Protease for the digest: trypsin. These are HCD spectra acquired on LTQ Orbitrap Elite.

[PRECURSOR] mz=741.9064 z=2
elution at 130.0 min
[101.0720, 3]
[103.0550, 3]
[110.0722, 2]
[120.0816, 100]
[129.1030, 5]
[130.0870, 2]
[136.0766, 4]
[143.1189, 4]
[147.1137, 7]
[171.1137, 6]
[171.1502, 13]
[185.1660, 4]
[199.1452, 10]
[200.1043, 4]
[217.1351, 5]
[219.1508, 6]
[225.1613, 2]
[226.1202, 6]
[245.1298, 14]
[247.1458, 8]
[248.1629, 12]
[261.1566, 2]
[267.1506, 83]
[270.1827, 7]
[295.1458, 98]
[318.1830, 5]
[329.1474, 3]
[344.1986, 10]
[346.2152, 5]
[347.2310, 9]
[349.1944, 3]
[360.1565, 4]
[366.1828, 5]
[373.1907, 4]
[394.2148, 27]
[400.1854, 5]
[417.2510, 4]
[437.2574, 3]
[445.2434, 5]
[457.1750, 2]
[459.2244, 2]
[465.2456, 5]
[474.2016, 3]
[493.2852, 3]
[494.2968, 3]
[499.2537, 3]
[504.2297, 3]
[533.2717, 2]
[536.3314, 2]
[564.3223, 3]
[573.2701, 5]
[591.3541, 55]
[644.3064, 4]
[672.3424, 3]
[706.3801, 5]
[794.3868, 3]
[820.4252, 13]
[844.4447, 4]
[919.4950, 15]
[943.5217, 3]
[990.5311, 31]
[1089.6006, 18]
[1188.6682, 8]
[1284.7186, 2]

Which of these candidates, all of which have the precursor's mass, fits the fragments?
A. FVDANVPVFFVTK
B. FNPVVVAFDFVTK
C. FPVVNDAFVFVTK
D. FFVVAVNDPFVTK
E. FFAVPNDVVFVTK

Choice D (FFVVAVNDPFVTK).

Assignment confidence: 99%
Matched peaks: 120.0816 (immonium F); 129.1030 (y1-H2O); 130.0870 (y1-NH3); 143.1189 (int(VA-CO)); 147.1137 (y1); 171.1137 (int(VA)); 171.1502 (int(VV-CO)); 199.1452 (int(VV)); 217.1351 (int(PF-CO)); 219.1508 (int(FV-CO)); 245.1298 (int(PF)); 247.1458 (int(FV)); 248.1629 (y2); 267.1506 (a2); 270.1827 (int(VVA)); 295.1458 (b2); 329.1474 (int(VND)); 344.1986 (int(PFV)); 346.2152 (int(FVV)); 347.2310 (y3); 360.1565 (int(DPF)); 394.2148 (b3); 400.1854 (int(AVND)); 417.2510 (int(FVVA)); 459.2244 (int(DPFV)); 474.2016 (int(NDPF)); 493.2852 (b4); 494.2968 (y4); 564.3223 (b5); 591.3541 (y5); 706.3801 (y6); 820.4252 (y7); 919.4950 (y8); 990.5311 (y9); 1089.6006 (y10); 1188.6682 (y11)